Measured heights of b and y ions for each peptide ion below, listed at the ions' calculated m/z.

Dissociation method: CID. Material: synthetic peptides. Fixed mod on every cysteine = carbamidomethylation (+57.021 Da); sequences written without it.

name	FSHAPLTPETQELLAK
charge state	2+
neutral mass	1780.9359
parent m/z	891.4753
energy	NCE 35
   mass/charge      Abundance            Ion
============================================
       372.167             60             b3
       443.204            210             b4
       444.318             20             y4
       653.341             30             b6
       670.377             20          y12++
       705.896             20          y13++
       726.362             20          b13++
       754.388            110             b7
       774.425            200          y14++
       782.904             10          b14++
       802.467             10             y7
       818.422             40          b15++
      1028.562            270             y9
      1129.610             70            y10
      1242.694             20            y11
      1338.632             20            b12
      1339.747            999            y12
      1410.784            110            y13
      1451.717             20            b13
      1564.801             30            b14
      1635.838             10            b15

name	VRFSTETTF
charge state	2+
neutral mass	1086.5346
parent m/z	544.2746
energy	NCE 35
   mass/charge      Abundance            Ion
============================================
       166.086            268             y1
       256.177             89             b2
       267.134            418             y2
       368.182            134             y3
       403.245             45             b3
       411.211             45           b7++
       461.735            716           b8++
       490.277             75             b4
       497.224             60             y4
       591.325            119             b5
       598.272             30             y5
       720.367            432             b6
       821.415            671             b7
       832.372            149             y7
       922.463            999             b8

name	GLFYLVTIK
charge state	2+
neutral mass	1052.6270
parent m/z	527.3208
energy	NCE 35
   mass/charge      Abundance            Ion
============================================
       171.113            120             b2
       260.197            100             y2
       318.181            280             b3
       361.245            549             y3
       442.268            999           y7++
       460.313            420             y4
       481.245            220             b4
       498.810             60           y8++
       573.397            390             y5
       594.329            310             b5
       693.397            509             b6
       736.460            729             y6
       794.445            220             b7
       883.529            869             y7
       907.529             70             b8

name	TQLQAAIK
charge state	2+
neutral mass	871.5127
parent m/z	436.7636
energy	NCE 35
   mass/charge      Abundance            Ion
============================================
       147.113             40             y1
       230.114            529             b2
       260.197             40             y2
       331.234             40             y3
       343.198            100             b3
       386.240             50           y7++
       402.271             80             y4
       471.256             20             b4
       530.330            240             y5
       542.293             10             b5
       613.330             30             b6
       643.414            999             y6
       726.414             70             b7
       771.472             10             y7

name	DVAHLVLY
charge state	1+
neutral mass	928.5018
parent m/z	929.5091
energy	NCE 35
   mass/charge      Abundance            Ion
============================================
       423.199            130             b4
       536.283            450             b5
       635.351            899             b6
       644.377             60             y5
       715.414             30             y6
       748.435            999             b7
       814.482             10             y7

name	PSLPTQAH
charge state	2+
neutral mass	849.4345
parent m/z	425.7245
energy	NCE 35
   mass/charge      Abundance            Ion
============================================
       156.077            200             y1
       185.092            150             b2
       227.114            100             y2
       277.140             20           y5++
       298.176            180             b3
       333.682             60           y6++
       355.172             20             y3
       395.229             30             b4
       456.220             40             y4
       553.273            999             y5
       624.335             20             b6
       666.357            250             y6
       695.372             60             b7
       753.389            120             y7

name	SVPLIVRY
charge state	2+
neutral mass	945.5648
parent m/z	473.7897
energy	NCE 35
   mass/charge      Abundance            Ion
============================================
       182.081             20             y1
       187.108             30             b2
       338.182             10             y2
       380.739            999           y6++
       383.253             50           b7++
       397.245             10             b4
       437.251             50             y3
       510.329             30             b5
       550.335             40             y4
       760.472             90             y6
       765.498             40             b7

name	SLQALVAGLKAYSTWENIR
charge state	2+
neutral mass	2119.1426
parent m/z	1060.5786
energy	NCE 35
   mass/charge      Abundance            Ion
============================================
       329.182             20             b3
       400.219             90             b4
       402.246             60             y3
       513.303            120             b5
       531.289             50             y4
       570.278             30           y9++
       608.358             10          b12++
       612.372            150             b6
       634.325             10          y10++
       651.874             20          b13++
       683.409            100             b7
       690.867             10          y11++
       702.398             10          b14++
       717.368            130             y5
       719.378             20          y12++
       740.430            150             b8
       754.896            110          y13++
       795.438             30          b15++
       804.431            170          y14++
       818.416            170             y6
       853.514            220             b9
       859.959             20          b16++
       860.973            130          y15++
       896.491            230          y16++
       905.448            410             y7
       916.981            120          b17++
       960.521            150          y17++
       973.523             60          b18++
       981.609             50            b10
      1017.063            170          y18++
      1052.646            250            b11
      1068.511            460             y8
      1139.548            999             y9
      1215.710            200            b12
      1267.643            829            y10
      1302.742             40            b13
      1380.727            230            y11
      1403.789             40            b14
      1437.749            919            y12
      1508.786            939            y13
      1589.869             30            b15
      1607.854            330            y14
      1718.911             50            b16
      1720.938             70            y15
      1791.975             40            y16
      1832.954             10            b17
      1946.038             70            b18